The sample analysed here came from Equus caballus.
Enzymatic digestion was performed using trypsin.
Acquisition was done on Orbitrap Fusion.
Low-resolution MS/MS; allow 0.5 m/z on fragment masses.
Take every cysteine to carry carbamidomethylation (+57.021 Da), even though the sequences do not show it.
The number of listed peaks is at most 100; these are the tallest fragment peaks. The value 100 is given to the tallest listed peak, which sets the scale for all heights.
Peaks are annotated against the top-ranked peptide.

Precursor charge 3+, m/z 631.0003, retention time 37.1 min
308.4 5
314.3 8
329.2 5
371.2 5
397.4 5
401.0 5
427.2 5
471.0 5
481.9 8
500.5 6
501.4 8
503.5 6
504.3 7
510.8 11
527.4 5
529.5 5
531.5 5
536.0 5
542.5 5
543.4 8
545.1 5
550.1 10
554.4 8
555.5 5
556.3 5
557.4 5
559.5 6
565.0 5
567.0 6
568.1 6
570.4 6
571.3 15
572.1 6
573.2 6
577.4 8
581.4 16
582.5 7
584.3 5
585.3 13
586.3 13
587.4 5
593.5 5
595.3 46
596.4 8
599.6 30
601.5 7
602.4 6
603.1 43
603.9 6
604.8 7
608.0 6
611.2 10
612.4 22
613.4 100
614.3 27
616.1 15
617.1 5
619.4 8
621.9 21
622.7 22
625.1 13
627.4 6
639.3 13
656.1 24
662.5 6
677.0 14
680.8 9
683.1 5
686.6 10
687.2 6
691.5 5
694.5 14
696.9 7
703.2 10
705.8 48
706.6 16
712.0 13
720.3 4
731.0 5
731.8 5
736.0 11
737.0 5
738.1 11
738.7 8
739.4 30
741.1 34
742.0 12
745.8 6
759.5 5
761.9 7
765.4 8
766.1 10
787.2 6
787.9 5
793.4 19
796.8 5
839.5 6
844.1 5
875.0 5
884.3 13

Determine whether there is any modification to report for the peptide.
No, there is none to report.

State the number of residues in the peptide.
A total of 16 residues.

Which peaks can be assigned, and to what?
581.4: y_4
694.5: y_5 +L
793.4: y_6 +V
765.4: b_7
550.1: b_10++ +YGL
599.6: b_11++ +V
656.1: b_12++ +L
582.5: y_4 iso1

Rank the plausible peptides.
FGLVPHNYGLVLYENR
Reliability: almost certain, 98%

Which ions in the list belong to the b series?
b7, b10, b11 and b12.

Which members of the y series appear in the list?
y4, y5 and y6.

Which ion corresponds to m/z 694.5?
m/z 694.5 is identified as y_5, representing the last 5 residues (LYENR), charge 1+.

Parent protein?
Protein Niban 2 (NIBAN2, A0A9L0SAP2), residues 163 to 178.